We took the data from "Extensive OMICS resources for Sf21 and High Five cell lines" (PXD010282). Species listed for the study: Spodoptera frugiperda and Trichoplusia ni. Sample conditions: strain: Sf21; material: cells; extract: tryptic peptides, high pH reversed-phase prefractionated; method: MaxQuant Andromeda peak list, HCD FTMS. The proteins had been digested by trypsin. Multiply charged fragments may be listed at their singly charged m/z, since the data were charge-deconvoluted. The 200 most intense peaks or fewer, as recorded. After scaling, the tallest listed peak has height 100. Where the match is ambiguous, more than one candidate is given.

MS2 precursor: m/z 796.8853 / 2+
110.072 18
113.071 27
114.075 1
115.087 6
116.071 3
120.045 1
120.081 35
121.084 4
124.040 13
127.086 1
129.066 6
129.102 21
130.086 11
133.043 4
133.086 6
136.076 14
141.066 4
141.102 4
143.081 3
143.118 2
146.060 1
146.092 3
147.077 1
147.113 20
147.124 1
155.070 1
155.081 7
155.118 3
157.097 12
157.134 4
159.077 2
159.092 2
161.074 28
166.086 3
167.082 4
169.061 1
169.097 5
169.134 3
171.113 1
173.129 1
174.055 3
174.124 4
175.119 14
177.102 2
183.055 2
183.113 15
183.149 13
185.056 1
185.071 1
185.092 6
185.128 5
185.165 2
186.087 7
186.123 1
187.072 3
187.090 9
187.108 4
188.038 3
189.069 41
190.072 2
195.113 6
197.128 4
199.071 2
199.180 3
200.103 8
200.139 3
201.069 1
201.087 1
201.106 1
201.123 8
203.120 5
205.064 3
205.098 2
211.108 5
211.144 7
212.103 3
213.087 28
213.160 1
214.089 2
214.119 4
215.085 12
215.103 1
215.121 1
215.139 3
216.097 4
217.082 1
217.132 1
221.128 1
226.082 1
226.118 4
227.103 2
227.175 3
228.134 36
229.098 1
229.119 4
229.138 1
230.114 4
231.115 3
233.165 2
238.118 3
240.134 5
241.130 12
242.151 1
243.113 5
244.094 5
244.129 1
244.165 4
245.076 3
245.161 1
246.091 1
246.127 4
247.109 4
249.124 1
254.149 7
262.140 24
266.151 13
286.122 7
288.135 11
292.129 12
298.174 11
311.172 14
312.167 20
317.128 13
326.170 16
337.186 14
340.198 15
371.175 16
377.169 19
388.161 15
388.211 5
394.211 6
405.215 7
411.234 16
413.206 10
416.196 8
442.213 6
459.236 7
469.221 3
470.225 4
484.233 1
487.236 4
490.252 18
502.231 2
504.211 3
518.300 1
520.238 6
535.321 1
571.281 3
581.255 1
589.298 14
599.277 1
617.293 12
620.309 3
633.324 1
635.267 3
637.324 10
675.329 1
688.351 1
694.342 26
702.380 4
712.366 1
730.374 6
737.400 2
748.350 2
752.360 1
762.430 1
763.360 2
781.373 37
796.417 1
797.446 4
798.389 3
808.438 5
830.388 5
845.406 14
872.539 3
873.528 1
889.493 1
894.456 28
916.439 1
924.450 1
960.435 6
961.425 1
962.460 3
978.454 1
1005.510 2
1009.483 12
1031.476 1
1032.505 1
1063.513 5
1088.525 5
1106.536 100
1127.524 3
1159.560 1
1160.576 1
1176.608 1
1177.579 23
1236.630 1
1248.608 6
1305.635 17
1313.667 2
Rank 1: GMVGAAPDISGFLDDK (almost certain)
Modifications: none
Formula: C69H109N17O24S
Error: +0.5 ppm
Explained intensity: 55%
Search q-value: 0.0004
Observed mass: 1591.756 Da
Residues the ladder does not order: G1-M2
Labelled peaks: 115.087 -> internal-AA-28 | 120.081 -> Imm-F | 121.084 -> Imm-F isotope | 129.066 -> internal-GA | 129.102 -> y1-18 | 130.086 -> y1-17 | 141.102 -> internal-AP-28 | 143.081 -> internal-AA | 147.113 -> y1 | 157.097 -> internal-VG | 161.074 -> a2 | 169.097 -> internal-AP | 173.129 -> internal-IS-28 | 177.102 -> internal-GF-28 | 183.113 -> internal-IS-18 | 185.092 -> internal-PD-28 | 189.069 -> b2 | 190.072 -> b2 isotope | 200.103 -> internal-GAA | 201.123 -> internal-IS | 203.120 -> internal-MV-28 | 205.098 -> internal-GF | 213.087 -> internal-PD | 214.089 -> internal-PD isotope | 228.134 -> internal-VGA | 229.119 -> internal-DI | 229.138 -> internal-VGA isotope | 231.115 -> internal-MV | 240.134 -> internal-AAP | 244.129 -> y2-18 | 262.140 -> y2 | 288.135 -> b3 | 292.129 -> internal-SGF | 326.170 -> internal-PDI | 377.169 -> y3 | 405.215 -> internal-ISGF | 413.206 -> internal-PDIS | 416.196 -> b5 | 459.236 -> a6 | 469.221 -> b6-18 | 470.225 -> internal-PDISG | 487.236 -> b6 | 490.252 -> y4 | 589.298 -> y11^2+ | 617.293 -> internal-PDISGF | 637.324 -> y5 | 694.342 -> y6 | 763.360 -> y7-18 | 781.373 -> y7 | 894.456 -> y8 | 1009.483 -> y9 | 1088.525 -> y10-18 | 1106.536 -> y10 | 1159.560 -> y11-18 | 1177.579 -> y11 | 1248.608 -> y12 | 1305.635 -> y13